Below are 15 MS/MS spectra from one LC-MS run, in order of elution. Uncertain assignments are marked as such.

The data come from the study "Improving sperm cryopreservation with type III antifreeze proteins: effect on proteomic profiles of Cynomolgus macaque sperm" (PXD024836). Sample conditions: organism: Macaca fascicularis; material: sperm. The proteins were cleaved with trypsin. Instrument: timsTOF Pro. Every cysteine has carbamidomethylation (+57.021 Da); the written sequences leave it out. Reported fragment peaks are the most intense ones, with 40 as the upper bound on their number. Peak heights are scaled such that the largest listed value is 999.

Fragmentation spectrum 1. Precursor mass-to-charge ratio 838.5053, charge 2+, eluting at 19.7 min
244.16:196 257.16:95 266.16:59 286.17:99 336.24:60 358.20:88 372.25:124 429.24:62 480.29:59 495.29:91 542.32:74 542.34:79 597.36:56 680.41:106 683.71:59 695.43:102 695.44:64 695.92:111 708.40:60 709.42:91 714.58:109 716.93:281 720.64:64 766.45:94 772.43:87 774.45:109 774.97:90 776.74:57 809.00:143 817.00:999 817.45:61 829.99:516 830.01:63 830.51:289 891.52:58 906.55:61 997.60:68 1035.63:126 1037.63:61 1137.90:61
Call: KQTALVELLK[+43.0058]HKPK
Conf.: 30%
Other contenders: KQTALVELLKHK[+43.0058]PK, probability 5%; none of these, probability 65%
Labelled peaks (top candidate): precursor-NH3(2+) at 829.99, b12(2+) at 716.93, y2 at 244.16, y8 at 1035.63, y3 at 372.25, y13(2+) at 774.45, y5 at 680.41, b2 at 257.16, b3 at 358.20, b5 at 542.34, b4 at 429.24, b12-NH3(2+) at 708.40

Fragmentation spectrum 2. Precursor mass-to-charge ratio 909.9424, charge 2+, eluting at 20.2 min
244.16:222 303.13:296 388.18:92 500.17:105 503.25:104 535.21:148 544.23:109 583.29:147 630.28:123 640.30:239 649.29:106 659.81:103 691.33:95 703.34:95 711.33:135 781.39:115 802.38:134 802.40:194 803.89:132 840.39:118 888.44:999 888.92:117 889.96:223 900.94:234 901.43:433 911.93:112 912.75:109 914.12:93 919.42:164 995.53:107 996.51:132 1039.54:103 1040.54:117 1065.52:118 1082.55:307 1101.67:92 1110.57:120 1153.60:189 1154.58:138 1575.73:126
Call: SQSLSYASLK[+43.0058]AGSHDPK
Conf.: 85%
Other contenders: none of these, probability 15%
Error: -11.3 ppm
Labelled peaks: precursor-NH3(2+) at 901.43, y10 at 1082.55, b3 at 303.13, y6 at 640.30, precursor-H2O(2+) at 900.94, y2 at 244.16, y15(2+) at 802.40, y11 at 1153.60, y5 at 583.29, y7 at 711.33, b15 at 1575.73, y10-NH3 at 1065.52, y9 at 995.53, b6-NH3 at 649.29, b5 at 503.25

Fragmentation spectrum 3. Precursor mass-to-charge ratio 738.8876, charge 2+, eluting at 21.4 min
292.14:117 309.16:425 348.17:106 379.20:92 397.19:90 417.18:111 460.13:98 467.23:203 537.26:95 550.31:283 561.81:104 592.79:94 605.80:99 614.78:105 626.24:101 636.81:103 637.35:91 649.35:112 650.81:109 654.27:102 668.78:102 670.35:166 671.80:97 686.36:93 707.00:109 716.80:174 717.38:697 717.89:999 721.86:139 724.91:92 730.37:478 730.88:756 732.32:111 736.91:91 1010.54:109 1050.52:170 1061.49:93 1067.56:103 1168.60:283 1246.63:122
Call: HK[+43.0058]TGPNLHGLFGR
Conf.: 30%
Other contenders: none of these, probability 70%
Labelled peaks: precursor-NH3(2+)+i at 730.88, precursor-NH3(2+) at 730.37, b2 at 309.16, y11 at 1168.60, b4 at 467.23, y10-NH3 at 1050.52, y12(2+) at 670.35, b2-NH3 at 292.14, y9 at 1010.54, y10 at 1067.56, y6 at 686.36, y3 at 379.20

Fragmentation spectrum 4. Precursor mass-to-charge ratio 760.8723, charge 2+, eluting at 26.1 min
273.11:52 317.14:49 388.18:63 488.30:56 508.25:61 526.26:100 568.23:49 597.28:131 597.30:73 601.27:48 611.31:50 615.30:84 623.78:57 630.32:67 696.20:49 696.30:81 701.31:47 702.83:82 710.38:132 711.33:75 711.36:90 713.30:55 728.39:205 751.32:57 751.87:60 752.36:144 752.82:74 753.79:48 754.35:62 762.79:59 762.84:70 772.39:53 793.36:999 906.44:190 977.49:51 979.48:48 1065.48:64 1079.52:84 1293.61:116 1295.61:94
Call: VQGGTTAIPGAFGCGK
Conf.: 90%
Other contenders: none close
Error: -10.0 ppm
Labelled peaks: y8 at 793.36, b8 at 728.39, y9 at 906.44, precursor-NH3(2+) at 752.36, b8-H2O at 710.38, y14 at 1293.61, b6-H2O at 526.26, b8-NH3 at 711.36, b7 at 615.30, y15-NH3(2+) at 702.83, y7 at 696.30, y15(2+) at 711.33, b7-H2O at 597.30, precursor-H2O(2+) at 751.87, y10 at 977.49, int GGTT at 317.14

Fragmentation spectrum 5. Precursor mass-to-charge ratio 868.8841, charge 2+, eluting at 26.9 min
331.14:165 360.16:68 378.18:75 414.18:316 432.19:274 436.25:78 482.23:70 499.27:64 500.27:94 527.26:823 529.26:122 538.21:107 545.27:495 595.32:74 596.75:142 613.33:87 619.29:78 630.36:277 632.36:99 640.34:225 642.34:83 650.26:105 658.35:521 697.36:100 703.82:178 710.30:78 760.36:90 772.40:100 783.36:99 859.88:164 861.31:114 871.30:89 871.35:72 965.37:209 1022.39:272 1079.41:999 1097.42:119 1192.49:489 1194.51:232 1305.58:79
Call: GCITIIGGGDT[-18.0106]ATCCAK
Conf.: 50%
Other contenders: GCITIIGGGD[-18.0106]TATCCAK, probability 30%; GCITIIGGGDTAT[-18.0106]CCAK, probability 10%
Labelled peaks (top candidate): y11 at 1079.41, b5-H2O at 527.26, b6 at 658.35, b5 at 545.27, y12 at 1192.49, b4-H2O at 414.18, a6 at 630.36, b4 at 432.19, y10 at 1022.39, b6-H2O at 640.34, y9 at 965.37, y14(2+) at 703.82, b3 at 331.14, precursor-H2O(2+) at 859.88, y12(2+) at 596.75, y4 at 538.21, b7-H2O at 697.36, b8 at 772.40, y15(2+) at 760.36, y13 at 1305.58, y6 at 710.30, y3 at 378.18, y3-H2O at 360.16

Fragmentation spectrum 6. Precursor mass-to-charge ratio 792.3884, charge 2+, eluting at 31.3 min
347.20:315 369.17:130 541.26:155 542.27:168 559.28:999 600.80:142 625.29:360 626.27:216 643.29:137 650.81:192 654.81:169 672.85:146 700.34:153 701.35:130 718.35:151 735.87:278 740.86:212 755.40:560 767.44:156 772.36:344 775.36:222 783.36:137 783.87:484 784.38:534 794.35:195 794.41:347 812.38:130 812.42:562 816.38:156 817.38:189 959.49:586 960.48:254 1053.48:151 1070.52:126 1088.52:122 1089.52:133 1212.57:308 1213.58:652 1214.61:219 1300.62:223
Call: NAVT[-18.0106]QEFGPVPDTAR
Conf.: 25%
Other contenders: NAVTQE[-18.0106]FGPVPDTAR, probability 10%; none of these, probability 65%
Labelled peaks (top candidate): y5 at 559.28, y9 at 959.49, y8 at 812.42, y7 at 755.40, precursor-NH3(2+)+i at 784.38, precursor-NH3(2+) at 783.87, b6 at 625.29, y8-H2O at 794.41, b7 at 772.36, y3 at 347.20, y5-H2O at 541.26, y10+i at 1089.52, y10-H2O at 1070.52, y10 at 1088.52

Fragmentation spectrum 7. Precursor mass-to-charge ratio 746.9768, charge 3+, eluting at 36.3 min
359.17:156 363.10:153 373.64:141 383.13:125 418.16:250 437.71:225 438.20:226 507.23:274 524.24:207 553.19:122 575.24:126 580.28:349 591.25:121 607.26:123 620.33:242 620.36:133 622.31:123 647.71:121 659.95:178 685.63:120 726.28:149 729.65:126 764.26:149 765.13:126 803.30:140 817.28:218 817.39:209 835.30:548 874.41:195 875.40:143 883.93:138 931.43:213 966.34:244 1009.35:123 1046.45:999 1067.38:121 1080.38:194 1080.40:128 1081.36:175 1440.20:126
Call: EGICGSCAMNINGGN[-17.0265]TLACTR
Conf.: 35%
Other contenders: none of these, probability 65%
Labelled peaks: y10 at 1046.45, b8 at 835.30, y11(2+) at 580.28, y4 at 507.23, b9 at 966.34, y8(2+) at 438.20, b8-H2O at 817.28, b10 at 1080.38, b7 at 764.26, y8 at 875.40

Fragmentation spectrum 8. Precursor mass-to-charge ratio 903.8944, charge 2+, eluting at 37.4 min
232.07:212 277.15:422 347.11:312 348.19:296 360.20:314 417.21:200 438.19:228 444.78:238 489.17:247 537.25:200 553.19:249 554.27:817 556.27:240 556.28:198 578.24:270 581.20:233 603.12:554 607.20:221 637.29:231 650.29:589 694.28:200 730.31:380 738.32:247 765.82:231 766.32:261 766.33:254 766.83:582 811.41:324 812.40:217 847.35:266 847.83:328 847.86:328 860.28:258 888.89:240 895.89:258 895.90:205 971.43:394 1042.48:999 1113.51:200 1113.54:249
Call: LYACGEAACASVHGANR
Conf.: 99%
Other contenders: none close
Error: -10.8 ppm
Labelled peaks: y10 at 1042.48, y5 at 554.27, y13(2+) at 650.29, b2 at 277.15, y9 at 971.43, y14(2+) at 730.31, y8 at 811.41, y3 at 360.20, b3 at 348.19, y16(2+) at 847.35, y15(2+)+i at 766.32, y15(2+) at 765.82, int AC at 232.07, y4 at 417.21, y5-NH3 at 537.25, b6 at 694.28, y11 at 1113.51

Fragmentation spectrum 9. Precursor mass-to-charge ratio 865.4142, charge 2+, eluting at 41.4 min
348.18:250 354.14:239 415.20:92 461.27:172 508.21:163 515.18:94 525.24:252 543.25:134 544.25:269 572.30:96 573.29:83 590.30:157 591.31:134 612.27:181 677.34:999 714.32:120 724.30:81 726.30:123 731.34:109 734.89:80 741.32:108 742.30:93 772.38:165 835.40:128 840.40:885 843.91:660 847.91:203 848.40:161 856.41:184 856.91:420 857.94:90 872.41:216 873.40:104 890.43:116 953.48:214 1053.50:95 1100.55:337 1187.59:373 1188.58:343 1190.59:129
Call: EGGQK[+43.0058]SFLYSELSNK
Conf.: 90%
Other contenders: none close
Error: -10.4 ppm
Labelled peaks: y6 at 677.34, y7 at 840.40, precursor-NH3(2+) at 856.91, y10 at 1187.59, y9 at 1100.55, b5-H2O at 525.24, y3 at 348.18, b4-H2O at 354.14, b8-H2O at 872.41, y8 at 953.48, precursor-H2O(2+) at 856.41, b6-H2O at 612.27, y4 at 461.27, y13(2+) at 772.38, y5 at 590.30, b5 at 543.25, b8 at 890.43, b8-NH3 at 873.40, y5-H2O at 572.30, b9 at 1053.50, y5-NH3 at 573.29

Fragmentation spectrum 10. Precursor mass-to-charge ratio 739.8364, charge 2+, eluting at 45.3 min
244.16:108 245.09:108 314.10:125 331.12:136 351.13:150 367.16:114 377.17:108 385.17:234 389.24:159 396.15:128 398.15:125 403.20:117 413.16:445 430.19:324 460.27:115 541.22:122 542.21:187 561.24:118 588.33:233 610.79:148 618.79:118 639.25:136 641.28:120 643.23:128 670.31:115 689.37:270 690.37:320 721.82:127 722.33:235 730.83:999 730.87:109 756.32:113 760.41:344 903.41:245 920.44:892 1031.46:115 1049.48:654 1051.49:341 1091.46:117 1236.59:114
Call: QDSVECATQALEK
Conf.: 99%
Other contenders: none close
Error: -9.2 ppm
Labelled peaks: precursor-H2O(2+) at 730.83, y8 at 920.44, y9 at 1049.48, b4-NH3 at 413.16, y7 at 760.41, b4 at 430.19, y6 at 689.37, y8-NH3 at 903.41, y5 at 588.33, b5-NH3 at 542.21, y3 at 389.24, b3 at 331.12, b3-NH3 at 314.10, b5-H2O at 541.22, y4 at 460.27, y9-H2O at 1031.46

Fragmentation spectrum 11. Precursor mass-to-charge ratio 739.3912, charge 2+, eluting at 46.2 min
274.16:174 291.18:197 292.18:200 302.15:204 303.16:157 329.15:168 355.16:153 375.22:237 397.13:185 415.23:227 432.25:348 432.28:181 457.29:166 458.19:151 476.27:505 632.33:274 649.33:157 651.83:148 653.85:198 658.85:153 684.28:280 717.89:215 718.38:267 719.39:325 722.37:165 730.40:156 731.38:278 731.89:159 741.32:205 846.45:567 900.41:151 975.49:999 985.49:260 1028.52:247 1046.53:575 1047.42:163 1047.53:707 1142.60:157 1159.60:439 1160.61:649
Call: K[+43.0058]FLAEQEITDLK
Conf.: 90%
Other contenders: none close
Error: -9.8 ppm
Labelled peaks: y8 at 975.49, y9+i at 1047.53, y9 at 1046.53, y7 at 846.45, y4 at 476.27, y10 at 1159.60, b3 at 432.25, b5 at 632.33, y6 at 718.38, b8-NH3 at 985.49, y9-H2O at 1028.52, y3 at 375.22, b3-NH3 at 415.23, b2-NH3 at 302.15, y11(2+) at 653.85, a2 at 291.18, y10-NH3 at 1142.60, precursor-H2O(2+) at 730.40, int AEQE at 458.19

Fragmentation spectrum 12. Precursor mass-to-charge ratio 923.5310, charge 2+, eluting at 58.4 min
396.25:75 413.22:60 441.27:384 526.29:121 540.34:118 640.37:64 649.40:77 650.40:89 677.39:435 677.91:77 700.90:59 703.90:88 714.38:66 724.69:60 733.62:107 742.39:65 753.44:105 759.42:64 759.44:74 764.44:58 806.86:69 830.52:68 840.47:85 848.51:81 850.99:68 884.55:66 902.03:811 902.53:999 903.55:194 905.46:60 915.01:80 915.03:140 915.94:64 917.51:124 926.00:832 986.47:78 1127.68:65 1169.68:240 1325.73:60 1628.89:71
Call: no peptide assigned

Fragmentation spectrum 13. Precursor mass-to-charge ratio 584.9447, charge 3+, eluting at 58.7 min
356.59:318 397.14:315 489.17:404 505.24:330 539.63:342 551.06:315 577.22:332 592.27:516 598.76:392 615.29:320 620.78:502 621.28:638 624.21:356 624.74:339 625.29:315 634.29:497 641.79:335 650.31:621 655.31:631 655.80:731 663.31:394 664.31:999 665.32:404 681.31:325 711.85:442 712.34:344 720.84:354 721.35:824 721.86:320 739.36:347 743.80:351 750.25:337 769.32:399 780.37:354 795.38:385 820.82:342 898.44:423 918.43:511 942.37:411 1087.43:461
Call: LKGEMMDLQHGSLFF
Conf.: 55%
Other contenders: none of these, probability 45%
Labelled peaks: b12(2+) at 664.31, b12-NH3(2+) at 655.80, b11(2+)+i at 621.28, b12-H2O(2+) at 655.31, b10(2+) at 592.27, b8 at 918.43, b11(2+) at 620.78, b13-H2O(2+) at 711.85, y11(2+) at 663.31, b13(2+) at 720.84, b13-NH3(2+) at 712.34

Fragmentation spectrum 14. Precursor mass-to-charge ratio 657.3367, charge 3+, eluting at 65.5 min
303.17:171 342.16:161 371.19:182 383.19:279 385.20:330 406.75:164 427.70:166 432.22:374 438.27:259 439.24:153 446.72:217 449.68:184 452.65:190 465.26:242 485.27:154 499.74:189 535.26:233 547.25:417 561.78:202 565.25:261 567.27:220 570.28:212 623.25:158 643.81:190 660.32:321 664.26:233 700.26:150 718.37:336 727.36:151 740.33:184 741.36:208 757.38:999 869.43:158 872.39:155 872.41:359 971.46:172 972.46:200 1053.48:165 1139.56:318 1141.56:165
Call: AIAELGIYPAVDPLDST[-18.0106]SR
Conf.: 15%
Other contenders: AIAELGIYPAVDPLDS[-18.0106]TSR, probability 10%; AIAELGIYPAVDPLDSTS[-18.0106]R, probability 10%; none of these, probability 65%
Labelled peaks (top candidate): y7 at 757.38, y5 at 547.25, y4 at 432.22, y8 at 872.41, b4 at 385.20, y6 at 660.32, y11 at 1139.56, int PAVD at 383.19, y11(2+) at 570.28, y11-NH3(2+) at 561.78, y9+i at 972.46, int AELG at 371.19, y9 at 971.46, y8-H2O(2+) at 427.70

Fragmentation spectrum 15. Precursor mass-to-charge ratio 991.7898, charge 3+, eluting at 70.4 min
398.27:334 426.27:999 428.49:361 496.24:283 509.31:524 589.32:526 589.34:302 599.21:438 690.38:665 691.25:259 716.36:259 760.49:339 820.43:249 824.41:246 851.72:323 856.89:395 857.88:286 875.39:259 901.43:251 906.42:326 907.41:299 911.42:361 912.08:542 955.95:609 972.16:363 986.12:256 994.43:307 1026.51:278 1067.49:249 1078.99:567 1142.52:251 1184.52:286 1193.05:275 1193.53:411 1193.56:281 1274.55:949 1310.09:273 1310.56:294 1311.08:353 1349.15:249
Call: AGILAYTEDEVVSTDFVGDSHSSIFDAK
Conf.: 90%
Other contenders: none close
Error: -15.2 ppm
Labelled peaks: b5 at 426.27, y23(2+) at 1274.55, b7 at 690.38, y18(2+) at 955.95, y16(2+) at 856.89, y25(3+) at 911.42, a5 at 398.27, y17(2+) at 906.42, b6 at 589.34, y22-NH3(2+) at 1184.52, y9(2+) at 496.24, y22(2+) at 1193.05, y24(2+) at 1310.09, precursor-NH3(3+) at 986.12, y21(2+) at 1142.52